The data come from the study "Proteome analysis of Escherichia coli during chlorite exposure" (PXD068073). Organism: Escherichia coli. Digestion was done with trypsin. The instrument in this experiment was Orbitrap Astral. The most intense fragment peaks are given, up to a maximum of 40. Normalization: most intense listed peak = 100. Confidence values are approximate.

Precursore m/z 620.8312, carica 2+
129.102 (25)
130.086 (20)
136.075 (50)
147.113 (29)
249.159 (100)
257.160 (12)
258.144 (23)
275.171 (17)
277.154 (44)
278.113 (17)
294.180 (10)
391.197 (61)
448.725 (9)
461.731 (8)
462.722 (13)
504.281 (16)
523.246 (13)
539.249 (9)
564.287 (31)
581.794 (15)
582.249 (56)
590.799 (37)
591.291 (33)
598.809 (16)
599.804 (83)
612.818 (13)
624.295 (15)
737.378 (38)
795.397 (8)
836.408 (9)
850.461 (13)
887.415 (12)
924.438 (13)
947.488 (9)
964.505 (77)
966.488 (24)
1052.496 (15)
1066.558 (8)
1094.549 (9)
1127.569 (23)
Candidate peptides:
1. IYNILTPEQK plus a sodium ion in place of a proton (+21.982 Da), site not determined, 0.90
Source protein: Periplasmic chaperone Spy (spy, Q8XDZ4); Position in protein: 126-135; Protein's organism: Escherichia coli; Measured neutral mass: 1239.648 Da
Peak assignments: 147.113 y(1) +K | 275.171 y(2) +Q | 523.246 y(4) +PE[Cation:Na] | 624.295 y(5) +T | 737.378 y(6) +L | 850.461 y(7) +I | 964.505 y(8) +N | 1127.569 y(9) +Y | 564.287 y(9) 2+ | 277.154 b(2) +IY | 391.197 b(3) +N | 504.281 b(4) +I | 966.488 b(8) | 1094.549 b(9) +Q | 129.102 y(1)-H2O | 130.086 y(1)-NH3 | 257.160 y(2)-H2O | 258.144 y(2)-NH3 | 249.159 a(2) | 1066.558 a(9) | 278.113 internal YN | 136.075 imm. Y